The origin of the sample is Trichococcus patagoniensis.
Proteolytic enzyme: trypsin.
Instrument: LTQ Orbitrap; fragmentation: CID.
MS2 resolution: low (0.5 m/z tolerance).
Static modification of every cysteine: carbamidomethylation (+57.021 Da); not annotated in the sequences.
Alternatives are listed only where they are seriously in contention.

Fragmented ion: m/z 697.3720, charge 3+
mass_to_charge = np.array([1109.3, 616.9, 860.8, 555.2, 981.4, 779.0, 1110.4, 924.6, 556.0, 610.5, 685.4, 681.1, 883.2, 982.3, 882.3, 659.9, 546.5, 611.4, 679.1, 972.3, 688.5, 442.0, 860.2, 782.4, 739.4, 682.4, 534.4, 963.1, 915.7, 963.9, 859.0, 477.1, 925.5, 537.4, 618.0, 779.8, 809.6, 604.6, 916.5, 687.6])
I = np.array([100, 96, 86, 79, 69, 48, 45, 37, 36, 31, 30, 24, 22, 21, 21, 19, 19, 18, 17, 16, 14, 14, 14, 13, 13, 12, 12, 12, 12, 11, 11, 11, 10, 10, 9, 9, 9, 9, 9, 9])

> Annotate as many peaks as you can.
555.2 y10(2+); 604.6 y11(2+) or b10(2+); 616.9 y16(3+); 681.1 y6 or b5; 779.0 y14(2+); 782.4 y7; 809.6 b14(2+); 859.0 b15(2+); 860.8 y15(2+); 882.3 b7; 883.2 y8; 924.6 y16(2+); 972.3 b17(2+); 981.4 b8; 982.3 b8 13C; 1109.3 y10; 1110.4 y10 13C

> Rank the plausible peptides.
LEKYFSNVPETTAHVNLK, 0.99

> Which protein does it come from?
Ribosome hibernation promoting factor (hpf, A0A2T5IMJ6), residues 28 to 45.

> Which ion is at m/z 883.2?
m/z 883.2 = y8; the last 8 residues (TTAHVNLK), charge 1+.